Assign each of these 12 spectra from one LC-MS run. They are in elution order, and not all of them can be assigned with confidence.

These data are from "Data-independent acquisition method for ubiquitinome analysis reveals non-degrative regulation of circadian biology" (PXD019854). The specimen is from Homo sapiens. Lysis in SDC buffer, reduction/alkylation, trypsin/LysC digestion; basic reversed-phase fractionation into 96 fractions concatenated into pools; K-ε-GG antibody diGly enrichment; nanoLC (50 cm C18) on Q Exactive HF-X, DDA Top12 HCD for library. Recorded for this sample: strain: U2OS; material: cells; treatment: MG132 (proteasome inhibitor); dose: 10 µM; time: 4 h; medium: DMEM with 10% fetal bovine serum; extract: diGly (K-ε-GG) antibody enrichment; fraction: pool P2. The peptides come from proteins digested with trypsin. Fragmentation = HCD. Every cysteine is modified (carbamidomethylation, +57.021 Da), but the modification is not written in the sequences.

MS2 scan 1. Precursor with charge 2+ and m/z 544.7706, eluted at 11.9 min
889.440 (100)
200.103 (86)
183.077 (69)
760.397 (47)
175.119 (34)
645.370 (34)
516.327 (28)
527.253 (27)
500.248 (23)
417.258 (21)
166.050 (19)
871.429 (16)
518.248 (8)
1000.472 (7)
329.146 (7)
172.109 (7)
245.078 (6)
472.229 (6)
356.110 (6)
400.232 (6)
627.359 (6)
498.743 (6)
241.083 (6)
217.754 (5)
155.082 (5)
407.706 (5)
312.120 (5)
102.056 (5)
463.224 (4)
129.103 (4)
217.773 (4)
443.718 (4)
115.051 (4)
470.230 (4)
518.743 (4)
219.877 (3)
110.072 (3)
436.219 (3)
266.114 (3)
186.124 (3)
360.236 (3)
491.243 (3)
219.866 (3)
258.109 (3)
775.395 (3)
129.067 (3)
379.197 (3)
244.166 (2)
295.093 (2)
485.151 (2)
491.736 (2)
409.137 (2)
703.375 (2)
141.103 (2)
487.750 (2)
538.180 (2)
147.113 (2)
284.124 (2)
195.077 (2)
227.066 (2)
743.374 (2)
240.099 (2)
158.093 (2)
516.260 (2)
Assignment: AQEDEVK(gg)R 99%
Monoisotopic mass: 1087.5258 Da; Mass error: +0.8 ppm; Explained intensity: 74%; Protein match: Sec1 family domain-containing protein 1 (SCFD1, Q8WVM8)
Fragment matches: 889.440: y6, 200.103: b2, 183.077: b2-17, 760.397: y5, 175.119: y1, 645.370: y4, 516.327: y3, 500.248: y7-18^2, 417.258: y2, 871.429: y6-18, 1000.472: y7-17, 329.146: b3, 172.109: a2, 245.078: int(ED), 400.232: y2-17, 627.359: y4-18, 312.120: b3-17, 102.056: E immonium, 436.219: y6-18^2, 258.109: int(QE), 227.066: int(ED-18), 743.374: y5-17, 240.099: int(QE-18), 158.093: y1-17

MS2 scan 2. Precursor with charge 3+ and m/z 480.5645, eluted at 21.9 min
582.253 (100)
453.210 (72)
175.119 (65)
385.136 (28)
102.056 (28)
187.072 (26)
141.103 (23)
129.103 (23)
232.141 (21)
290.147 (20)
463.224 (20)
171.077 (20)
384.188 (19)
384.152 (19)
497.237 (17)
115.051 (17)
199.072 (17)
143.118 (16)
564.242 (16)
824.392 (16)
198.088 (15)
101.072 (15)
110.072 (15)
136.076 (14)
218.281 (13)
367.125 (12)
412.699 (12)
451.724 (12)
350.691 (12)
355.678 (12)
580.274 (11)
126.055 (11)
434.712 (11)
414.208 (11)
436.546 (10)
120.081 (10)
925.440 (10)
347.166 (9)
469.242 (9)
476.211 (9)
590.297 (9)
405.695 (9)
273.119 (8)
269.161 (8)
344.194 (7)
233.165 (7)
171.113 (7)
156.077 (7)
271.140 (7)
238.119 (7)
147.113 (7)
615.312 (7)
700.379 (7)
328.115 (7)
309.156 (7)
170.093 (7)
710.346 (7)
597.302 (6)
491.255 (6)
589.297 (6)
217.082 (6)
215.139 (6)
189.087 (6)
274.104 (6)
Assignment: QSEGLTK(gg)EYDR 99%
Monoisotopic mass: 1438.6688 Da; Mass error: +2.0 ppm; Explained intensity: 59%; Protein match: B-cell receptor-associated protein 31 (BCAP31, P51572)
Fragment matches: 582.253: y4, 453.210: y3, 175.119: y1, 385.136: b4-17, 102.056: E immonium, 187.072: int(EG), 290.147: y2, 463.224: y6^2, 384.152: b4-18, 497.237: b5-18, 199.072: b2-17, 143.118: int(GL-28), 564.242: y4-18, 824.392: y5, 198.088: b2-18, 101.072: a1, 136.076: Y immonium, 412.699: y5^2, 925.440: y6, 273.119: y2-17, 344.194: int(TK(gg)), 171.113: int(GL), 328.115: b3-17, 217.082: int(SE), 215.139: int(LT), 189.087: int(SE-28), 274.104: int(SEG)

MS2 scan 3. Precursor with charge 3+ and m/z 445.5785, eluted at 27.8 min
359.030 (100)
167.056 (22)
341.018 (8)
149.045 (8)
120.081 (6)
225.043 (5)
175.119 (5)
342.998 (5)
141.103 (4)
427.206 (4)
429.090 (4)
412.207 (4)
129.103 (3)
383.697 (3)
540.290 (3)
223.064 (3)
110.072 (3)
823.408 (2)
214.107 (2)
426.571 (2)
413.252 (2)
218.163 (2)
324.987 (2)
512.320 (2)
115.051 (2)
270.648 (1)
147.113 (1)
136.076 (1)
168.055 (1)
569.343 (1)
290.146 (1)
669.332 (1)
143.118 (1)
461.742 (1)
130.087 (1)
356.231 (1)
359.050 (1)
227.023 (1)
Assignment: K(gg)GLVGPELHDR 99%
Monoisotopic mass: 1333.7102 Da; Mass error: +2.6 ppm; Explained intensity: 16%; Protein match: Plectin (PLEC, Q15149)
Fragment matches: 175.119: y1, 427.206: y3, 412.207: y7^2, 383.697: y6^2, 540.290: y4, 110.072: H immonium, 823.408: y7, 214.107: y3^2, 413.252: b3, 512.320: b4, 270.648: y4^2, 569.343: b5, 290.146: y2, 669.332: y5, 461.742: y8^2

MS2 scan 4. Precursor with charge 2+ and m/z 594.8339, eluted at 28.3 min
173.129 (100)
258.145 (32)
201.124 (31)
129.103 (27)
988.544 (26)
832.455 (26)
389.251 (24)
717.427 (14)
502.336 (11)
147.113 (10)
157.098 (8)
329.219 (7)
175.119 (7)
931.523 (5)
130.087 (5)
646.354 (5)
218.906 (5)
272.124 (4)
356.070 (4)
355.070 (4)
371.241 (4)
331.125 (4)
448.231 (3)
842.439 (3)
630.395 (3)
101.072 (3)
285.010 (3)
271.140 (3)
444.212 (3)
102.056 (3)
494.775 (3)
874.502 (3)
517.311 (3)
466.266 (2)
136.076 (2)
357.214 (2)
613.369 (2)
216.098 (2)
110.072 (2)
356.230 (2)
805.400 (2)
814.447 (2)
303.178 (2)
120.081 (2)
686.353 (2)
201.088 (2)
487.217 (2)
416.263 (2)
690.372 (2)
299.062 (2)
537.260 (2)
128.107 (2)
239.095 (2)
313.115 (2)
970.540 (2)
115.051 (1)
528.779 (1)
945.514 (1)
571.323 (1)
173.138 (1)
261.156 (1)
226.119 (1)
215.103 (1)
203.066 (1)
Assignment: SLGVDSQIK(gg)K 99%
Monoisotopic mass: 1187.6510 Da; Mass error: +1.9 ppm; Explained intensity: 82%; Protein match: Phospholipase A-2-activating protein (PLAA, Q9Y263)
Fragment matches: 173.129: a2, 258.145: b3, 201.124: b2, 129.103: y1-18, 988.544: y8, 832.455: y6, 389.251: y2, 717.427: y5, 502.336: y3, 147.113: y1, 157.098: int(GV), 329.219: a4, 931.523: y7, 130.087: y1-17, 272.124: int(GVD), 371.241: y2-18, 331.125: int(DSQ), 630.395: y4, 101.072: Q immonium, 444.212: int(DSQI), 494.775: y8^2, 466.266: y7^2, 357.214: b4, 613.369: y4-17, 216.098: int(SQ), 356.230: int(IK(gg)), 814.447: y6-18, 313.115: int(DSQ-18), 970.540: y8-18, 571.323: int(SQIK(gg)), 215.103: int(VD), 203.066: int(DS)

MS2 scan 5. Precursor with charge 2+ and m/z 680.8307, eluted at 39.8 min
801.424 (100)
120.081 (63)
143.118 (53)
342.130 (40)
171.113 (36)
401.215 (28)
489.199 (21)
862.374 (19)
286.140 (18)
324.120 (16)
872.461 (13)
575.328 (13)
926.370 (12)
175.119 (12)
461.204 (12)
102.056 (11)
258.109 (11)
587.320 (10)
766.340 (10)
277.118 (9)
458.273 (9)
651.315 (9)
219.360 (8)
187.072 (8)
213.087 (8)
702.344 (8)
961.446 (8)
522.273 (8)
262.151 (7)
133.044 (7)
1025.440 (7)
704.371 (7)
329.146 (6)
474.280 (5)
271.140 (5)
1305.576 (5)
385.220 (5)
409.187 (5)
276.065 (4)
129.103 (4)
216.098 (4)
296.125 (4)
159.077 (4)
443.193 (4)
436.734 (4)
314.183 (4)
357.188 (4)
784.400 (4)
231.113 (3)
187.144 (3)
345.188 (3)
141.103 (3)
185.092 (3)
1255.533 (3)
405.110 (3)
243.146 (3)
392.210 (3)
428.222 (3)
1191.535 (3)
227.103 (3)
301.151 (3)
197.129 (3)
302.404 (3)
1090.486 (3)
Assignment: (pyro)-QTEFAPETGK(gg)R 99%
Monoisotopic mass: 1359.6419 Da; Mass error: +3.6 ppm; Explained intensity: 53%; Protein match: ARL14 effector protein (ARL14EP, Q8N8R7)
Fragment matches: 801.424: y6, 120.081: F immonium, 342.130: b3, 401.215: y6^2, 489.199: b4, 324.120: b3-18, 872.461: y7, 575.328: y4, 175.119: y1, 461.204: a4, 102.056: E immonium, 277.118: int(EF), 213.087: b2, 704.371: y5, 474.280: y3, 159.077: int(TG), 436.734: y7^2, 784.400: y6-17, 185.092: a2, 392.210: y6-18^2, 428.222: y7-17^2, 227.103: int(PE)

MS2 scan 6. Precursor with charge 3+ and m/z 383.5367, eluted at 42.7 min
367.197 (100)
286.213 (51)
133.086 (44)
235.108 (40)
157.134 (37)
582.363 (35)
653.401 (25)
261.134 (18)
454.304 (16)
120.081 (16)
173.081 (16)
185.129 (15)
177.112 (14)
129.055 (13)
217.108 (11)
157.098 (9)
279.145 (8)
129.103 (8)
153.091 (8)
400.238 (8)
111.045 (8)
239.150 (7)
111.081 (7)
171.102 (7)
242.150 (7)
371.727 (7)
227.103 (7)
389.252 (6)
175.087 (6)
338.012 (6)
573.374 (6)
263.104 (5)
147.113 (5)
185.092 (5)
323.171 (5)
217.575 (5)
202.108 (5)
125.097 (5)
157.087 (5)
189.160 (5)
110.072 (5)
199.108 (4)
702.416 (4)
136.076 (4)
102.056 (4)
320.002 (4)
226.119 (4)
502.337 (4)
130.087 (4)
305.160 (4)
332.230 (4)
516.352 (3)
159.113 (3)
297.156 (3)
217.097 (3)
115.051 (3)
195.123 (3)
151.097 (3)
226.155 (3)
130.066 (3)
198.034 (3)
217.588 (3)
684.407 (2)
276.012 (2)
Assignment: DFSPEALK(gg)K 90%
Monoisotopic mass: 1147.5873 Da; Mass error: +0.8 ppm; Explained intensity: 16%; Protein match: Eukaryotic translation initiation factor 3 subunit H (EIF3H, O15372)
Fragment matches: 235.108: a2, 120.081: F immonium, 129.103: y1-18, 400.238: y6^2, 389.252: y2, 573.374: y4, 263.104: b2, 147.113: y1, 702.416: y5, 102.056: E immonium, 502.337: y3, 130.087: y1-17, 684.407: y5-18

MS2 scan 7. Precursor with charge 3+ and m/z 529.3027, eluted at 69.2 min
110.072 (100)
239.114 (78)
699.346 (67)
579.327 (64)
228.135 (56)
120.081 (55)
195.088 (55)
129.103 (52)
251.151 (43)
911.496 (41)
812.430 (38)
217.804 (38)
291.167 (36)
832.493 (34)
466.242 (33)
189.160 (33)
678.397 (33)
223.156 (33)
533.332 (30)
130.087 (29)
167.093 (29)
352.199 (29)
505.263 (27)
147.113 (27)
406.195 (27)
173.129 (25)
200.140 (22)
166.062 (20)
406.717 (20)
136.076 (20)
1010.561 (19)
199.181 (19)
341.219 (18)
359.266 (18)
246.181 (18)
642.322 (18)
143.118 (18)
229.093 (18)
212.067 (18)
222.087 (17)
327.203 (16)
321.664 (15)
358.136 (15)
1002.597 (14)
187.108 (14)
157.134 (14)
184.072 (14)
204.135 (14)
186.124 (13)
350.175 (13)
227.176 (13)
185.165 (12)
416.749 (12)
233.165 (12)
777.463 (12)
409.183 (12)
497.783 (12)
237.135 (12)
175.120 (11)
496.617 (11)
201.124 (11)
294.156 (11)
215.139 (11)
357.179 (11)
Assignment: NNELIAVGKGSSLKR 50%; GKGPLKNTSDVISAAK 10%
Fragment matches for the first candidate: 832.493: y8, 200.140: y3-17^2, 229.093: b2, 212.067: b2-17, 358.136: b3, 1002.597: y10, 416.749: y8^2, 175.120: y1

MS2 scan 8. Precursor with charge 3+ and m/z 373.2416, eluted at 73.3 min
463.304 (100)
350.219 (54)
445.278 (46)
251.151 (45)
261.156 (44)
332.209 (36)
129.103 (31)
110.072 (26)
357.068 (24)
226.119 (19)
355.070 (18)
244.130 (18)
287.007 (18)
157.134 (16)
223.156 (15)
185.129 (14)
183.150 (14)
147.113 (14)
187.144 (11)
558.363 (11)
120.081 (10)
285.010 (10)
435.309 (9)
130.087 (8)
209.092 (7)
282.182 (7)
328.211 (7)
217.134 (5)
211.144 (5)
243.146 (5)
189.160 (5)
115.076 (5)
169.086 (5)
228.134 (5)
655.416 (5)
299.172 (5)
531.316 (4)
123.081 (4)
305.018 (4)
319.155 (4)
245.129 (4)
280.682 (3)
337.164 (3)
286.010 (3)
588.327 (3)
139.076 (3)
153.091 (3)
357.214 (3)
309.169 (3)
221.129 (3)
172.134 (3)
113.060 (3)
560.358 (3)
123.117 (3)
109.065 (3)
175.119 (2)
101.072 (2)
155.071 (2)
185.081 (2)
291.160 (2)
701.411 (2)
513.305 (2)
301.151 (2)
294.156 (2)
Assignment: HLVLPIALNK 99%
Monoisotopic mass: 1116.7019 Da; Mass error: +0.9 ppm; Explained intensity: 72%; Protein match: Integrator complex subunit 14 (INTS14, Q96SY0)
Fragment matches: 463.304: b4, 350.219: b3, 445.278: y4, 251.151: b2, 261.156: y2, 332.209: b3-18, 129.103: y1-18, 110.072: H immonium, 244.130: y2-17, 157.134: int(IA-28), 223.156: a2, 185.129: int(IA), 183.150: int(LP-28), 147.113: y1, 558.363: y5, 435.309: a4, 130.087: y1-17, 282.182: int(PIA), 328.211: y6^2, 211.144: int(LP), 243.146: y2-18, 228.134: int(LN), 655.416: y6, 299.172: int(ALN), 280.682: b5^2, 357.214: y3-17, 560.358: b5

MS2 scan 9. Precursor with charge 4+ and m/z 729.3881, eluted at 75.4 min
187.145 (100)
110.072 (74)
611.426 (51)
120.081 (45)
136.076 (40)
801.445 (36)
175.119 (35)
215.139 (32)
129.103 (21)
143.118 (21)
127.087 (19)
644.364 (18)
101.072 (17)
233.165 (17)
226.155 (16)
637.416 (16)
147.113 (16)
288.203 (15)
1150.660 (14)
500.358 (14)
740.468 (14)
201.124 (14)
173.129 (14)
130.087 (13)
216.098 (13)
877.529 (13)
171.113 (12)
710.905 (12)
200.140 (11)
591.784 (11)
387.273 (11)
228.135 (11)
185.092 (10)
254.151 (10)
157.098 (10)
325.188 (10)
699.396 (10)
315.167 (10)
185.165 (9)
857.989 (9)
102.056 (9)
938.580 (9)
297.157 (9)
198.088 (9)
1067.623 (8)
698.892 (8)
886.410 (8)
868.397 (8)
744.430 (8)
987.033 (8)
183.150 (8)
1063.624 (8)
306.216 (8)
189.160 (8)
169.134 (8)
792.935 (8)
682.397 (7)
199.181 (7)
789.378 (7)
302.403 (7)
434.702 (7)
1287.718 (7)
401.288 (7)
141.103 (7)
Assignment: SPFNHTTTVNTINSIHSSVHEPLLIR 99%
Monoisotopic mass: 2913.5097 Da; Mass error: +4.7 ppm; Explained intensity: 63%; Protein match: Leucine-rich repeat-containing protein 4C (LRRC4C, Q9HCJ2)
Fragment matches: 187.145: int(TI-28), 110.072: H immonium, 611.426: y5, 120.081: F immonium, 801.445: y14^2, 175.119: y1, 215.139: int(TI), 644.364: y11^2, 288.203: y2, 1150.660: y10, 740.468: y6, 201.124: int(TV), 173.129: int(TV-28), 216.098: int(NT), 877.529: y7, 200.140: int(IN-28), 591.784: b11-18^2, 228.135: int(IN), 185.092: b2, 157.098: a2, 315.167: int(TVN), 857.989: y15^2, 102.056: E immonium, 297.157: int(TVN-18), 198.088: int(NT-18), 886.410: b8, 868.397: b8-18, 1063.624: y9, 306.216: y5^2, 792.935: y14-17^2, 434.702: b8-18^2, 1287.718: y11, 401.288: y3

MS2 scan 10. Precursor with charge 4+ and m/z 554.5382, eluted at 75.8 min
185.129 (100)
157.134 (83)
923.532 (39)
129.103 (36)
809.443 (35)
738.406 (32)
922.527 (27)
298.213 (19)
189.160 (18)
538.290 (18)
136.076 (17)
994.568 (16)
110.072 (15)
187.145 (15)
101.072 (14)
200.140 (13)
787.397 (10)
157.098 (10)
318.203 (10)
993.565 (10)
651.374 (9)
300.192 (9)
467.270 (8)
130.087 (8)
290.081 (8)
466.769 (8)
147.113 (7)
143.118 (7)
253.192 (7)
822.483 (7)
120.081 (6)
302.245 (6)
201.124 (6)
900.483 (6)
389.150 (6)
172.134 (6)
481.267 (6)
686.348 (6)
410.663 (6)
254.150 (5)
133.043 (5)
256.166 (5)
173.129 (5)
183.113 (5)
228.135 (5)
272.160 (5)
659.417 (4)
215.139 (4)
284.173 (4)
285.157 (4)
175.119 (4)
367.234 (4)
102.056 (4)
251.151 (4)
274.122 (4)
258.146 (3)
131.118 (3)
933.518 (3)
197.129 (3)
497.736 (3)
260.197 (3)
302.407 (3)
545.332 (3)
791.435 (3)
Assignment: NLK(gg)CIALCEVITSSDLHK 90%
Monoisotopic mass: 2214.1137 Da; Mass error: +4.5 ppm; Explained intensity: 16%; Protein match: Protein mono-ADP-ribosyltransferase PARP8 (PARP8, Q8N3A8)
Fragment matches: 129.103: y1-18, 110.072: H immonium, 200.140: a2, 787.397: y7, 130.087: y1-17, 147.113: y1, 900.483: y8, 686.348: y6, 133.043: C(cam) immonium, 228.135: b2, 284.173: y2, 102.056: E immonium

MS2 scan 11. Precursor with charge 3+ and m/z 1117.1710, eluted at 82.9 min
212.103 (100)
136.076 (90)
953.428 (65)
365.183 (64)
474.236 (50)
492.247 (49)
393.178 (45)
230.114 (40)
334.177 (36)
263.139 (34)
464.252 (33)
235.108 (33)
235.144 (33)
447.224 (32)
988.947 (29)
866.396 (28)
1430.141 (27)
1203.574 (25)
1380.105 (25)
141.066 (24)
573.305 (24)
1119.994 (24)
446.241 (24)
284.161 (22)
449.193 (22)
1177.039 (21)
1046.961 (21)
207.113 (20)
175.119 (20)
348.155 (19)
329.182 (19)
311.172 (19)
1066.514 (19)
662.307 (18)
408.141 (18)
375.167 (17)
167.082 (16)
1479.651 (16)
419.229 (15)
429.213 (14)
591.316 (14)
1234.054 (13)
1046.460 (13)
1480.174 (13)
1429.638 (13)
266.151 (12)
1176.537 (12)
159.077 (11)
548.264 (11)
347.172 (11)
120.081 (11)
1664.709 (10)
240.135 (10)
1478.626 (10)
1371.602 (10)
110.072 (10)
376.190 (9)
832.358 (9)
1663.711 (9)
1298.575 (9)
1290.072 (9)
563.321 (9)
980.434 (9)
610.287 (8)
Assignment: GTAYVVYEDIFDAK(gg)NACDHLSGFNVCNR 99%
Monoisotopic mass: 3348.4928 Da; Mass error: -0.5 ppm; Explained intensity: 86%; Protein match: Splicing factor 3B subunit 6 (SF3B6, Q9Y3B4)
Fragment matches: 212.103: b3-18, 136.076: Y immonium, 953.428: y8, 365.183: a4, 474.236: b5-18, 492.247: b5, 393.178: b4, 230.114: b3, 334.177: int(AYV), 263.139: int(YV), 464.252: a5, 235.108: int(AY), 235.144: int(YV-28), 447.224: int(IFDA), 988.947: y16^2, 866.396: y7, 1430.141: y23^2 isotope, 1203.574: y10, 1380.105: y22^2, 141.066: b2-18, 573.305: b6-18, 1119.994: y18^2, 449.193: y3, 1177.039: y19^2 isotope, 1046.961: y17^2 isotope, 207.113: int(AY-28), 175.119: y1, 1066.514: y9, 662.307: y5, 408.141: int(YED), 375.167: b4-18, 429.213: int(DAK(gg)), 591.316: b6, 1234.054: y20^2, 1046.460: y17^2, 1429.638: y23^2, 1176.537: y19^2, 159.077: b2, 548.264: y4, 120.081: F immonium, 1664.709: y14 isotope, 1478.626: y12, 1371.602: y22-17^2, 110.072: H immonium, 376.190: int(DIF), 832.358: y14^2, 1663.711: y14, 1298.575: y21^2, 563.321: a6, 980.434: b9-18

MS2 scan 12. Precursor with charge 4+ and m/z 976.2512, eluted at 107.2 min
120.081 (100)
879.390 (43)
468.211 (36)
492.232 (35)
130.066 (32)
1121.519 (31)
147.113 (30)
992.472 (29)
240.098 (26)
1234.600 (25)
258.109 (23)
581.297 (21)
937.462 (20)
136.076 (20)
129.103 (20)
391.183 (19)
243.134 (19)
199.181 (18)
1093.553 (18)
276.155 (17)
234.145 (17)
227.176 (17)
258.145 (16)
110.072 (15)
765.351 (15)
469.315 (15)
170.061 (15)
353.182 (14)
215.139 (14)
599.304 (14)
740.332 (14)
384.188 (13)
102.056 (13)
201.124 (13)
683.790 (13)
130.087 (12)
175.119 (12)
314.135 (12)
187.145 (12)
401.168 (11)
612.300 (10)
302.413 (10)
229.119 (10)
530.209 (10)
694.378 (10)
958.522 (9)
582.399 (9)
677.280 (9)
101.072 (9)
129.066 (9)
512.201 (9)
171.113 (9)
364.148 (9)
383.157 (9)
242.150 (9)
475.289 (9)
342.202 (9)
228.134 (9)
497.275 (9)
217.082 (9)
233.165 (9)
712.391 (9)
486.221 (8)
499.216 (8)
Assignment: EQLDIIK(gg)IIDPSAQISPTDSEFIIELNCLTDEK 90%
Monoisotopic mass: 3900.9554 Da; Mass error: +5.2 ppm; Explained intensity: 75%; Protein match: Protein FAM199X (FAM199X, Q6PEV8)
Fragment matches: 120.081: F immonium, 879.390: y7, 468.211: b4-18, 492.232: y4, 1121.519: y9, 147.113: y1, 992.472: y8, 240.098: b2-18, 1234.600: y10, 258.109: b2, 581.297: b5-18, 129.103: y1-18, 391.183: y3, 243.134: int(IE), 199.181: int(II-28), 276.155: y2, 227.176: int(II), 258.145: y2-18, 765.351: y6, 469.315: int(IIK(gg)), 353.182: b3-18, 215.139: int(LT), 599.304: b5, 384.188: int(PSAQ), 102.056: a1, 201.124: int(IS), 130.087: y1-17, 314.135: int(PTD), 187.145: int(LT-28), 401.168: int(SPTD), 229.119: int(LD), 530.209: int(PTDSE), 694.378: b6-18, 582.399: int(IIK(gg)I), 677.280: int(PTDSEF), 101.072: Q immonium, 364.148: int(SEF), 242.150: int(QL), 342.202: int(LDI), 228.134: int(LN), 497.275: int(PSAQI), 217.082: int(TD), 712.391: b6, 486.221: b4